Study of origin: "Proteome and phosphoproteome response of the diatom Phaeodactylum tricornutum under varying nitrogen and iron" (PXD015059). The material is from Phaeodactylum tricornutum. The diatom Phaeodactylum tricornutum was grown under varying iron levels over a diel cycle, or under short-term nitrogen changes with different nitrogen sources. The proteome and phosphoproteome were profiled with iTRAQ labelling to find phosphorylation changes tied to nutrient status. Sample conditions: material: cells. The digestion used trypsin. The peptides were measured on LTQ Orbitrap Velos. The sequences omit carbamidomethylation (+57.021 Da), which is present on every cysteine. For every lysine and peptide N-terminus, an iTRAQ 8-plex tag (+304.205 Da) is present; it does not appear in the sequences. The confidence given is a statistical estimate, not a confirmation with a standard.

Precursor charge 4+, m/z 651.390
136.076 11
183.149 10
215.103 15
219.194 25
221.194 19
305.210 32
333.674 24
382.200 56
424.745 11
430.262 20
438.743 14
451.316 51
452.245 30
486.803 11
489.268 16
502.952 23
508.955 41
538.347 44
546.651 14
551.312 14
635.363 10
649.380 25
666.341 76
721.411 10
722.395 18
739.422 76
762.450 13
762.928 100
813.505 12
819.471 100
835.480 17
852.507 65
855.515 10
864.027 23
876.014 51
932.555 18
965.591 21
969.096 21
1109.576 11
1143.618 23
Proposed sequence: M[+15.9949]VDPLTDKIIISNSK 0.99
Modified residues: oxidation on M1
Chemical formula: C94[13C]21H200N27[15N]3O34S
Calculated monoisotopic mass: 2601.5180 Da
Bond coverage: 11 of 14
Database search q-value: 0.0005
Source protein: Uncharacterized protein (PHATRDRAFT_47667, B7G4H1)
Position in protein: 256-270
Species: Phaeodactylum tricornutum
Residues whose order the peaks leave open: P4-L5, D7-K8, S12-N13
What each peak is: 215.103 internal VD, 305.210 tag ion, 451.316 y1, 452.245 b1, 538.347 y2, 551.312 b2, 635.363 y3-NH3, 649.380 internal TDK, 666.341 b3, 721.411 y4-H2O, 722.395 y4-NH3, 739.422 y4, 762.928 b8 2+, 813.505 y9 2+, 819.471 b9 2+, 835.480 y5-NH3, 852.507 y5, 855.515 y10-NH3 2+, 864.027 y10 2+, 876.014 b10 2+, 932.555 b11 2+, 965.591 y6, 969.096 y12 2+